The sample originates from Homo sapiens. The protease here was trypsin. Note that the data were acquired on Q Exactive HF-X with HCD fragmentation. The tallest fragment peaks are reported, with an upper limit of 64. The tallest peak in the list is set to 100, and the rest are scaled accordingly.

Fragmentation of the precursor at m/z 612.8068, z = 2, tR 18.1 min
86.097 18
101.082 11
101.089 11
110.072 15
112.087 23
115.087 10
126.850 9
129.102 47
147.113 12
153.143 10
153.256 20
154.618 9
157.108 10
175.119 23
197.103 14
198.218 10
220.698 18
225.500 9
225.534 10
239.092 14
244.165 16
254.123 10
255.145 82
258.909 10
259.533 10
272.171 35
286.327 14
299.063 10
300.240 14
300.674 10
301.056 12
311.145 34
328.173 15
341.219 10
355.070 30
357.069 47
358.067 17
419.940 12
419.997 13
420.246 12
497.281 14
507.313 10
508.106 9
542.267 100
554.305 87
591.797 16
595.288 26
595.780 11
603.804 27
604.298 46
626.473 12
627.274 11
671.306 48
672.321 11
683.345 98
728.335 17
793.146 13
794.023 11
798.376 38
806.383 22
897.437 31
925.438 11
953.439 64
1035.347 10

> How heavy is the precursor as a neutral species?
M = (m/z − 1.00728) × 2 = 1223.599 Da.

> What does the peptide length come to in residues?
The peptide is 12 residues long.

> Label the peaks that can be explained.
175.119: y1
272.171: y2
497.281: y4
554.305: y5
683.345: y6
798.376: y7
897.437: y8
328.173: b4
542.267: b6
671.306: b7
728.335: b8
953.439: b10
157.108: y1-H2O
255.145: y2-NH3
311.145: b4-NH3
603.804: precursor-H2O^2
604.298: precursor-NH3^2
112.087: immonium R-NH3

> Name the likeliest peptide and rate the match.
GGGRVDEGPQPR (99%)

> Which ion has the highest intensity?
m/z 542.267 is identified as b6, representing the first 6 residues (GGGRVD), charge 1+.

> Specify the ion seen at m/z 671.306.
The signal at m/z 671.306 is annotated b7: the first 7 residues (GGGRVDE), charge 1+.

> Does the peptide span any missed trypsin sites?
The enzyme failed to cut after R4, giving a count of 1.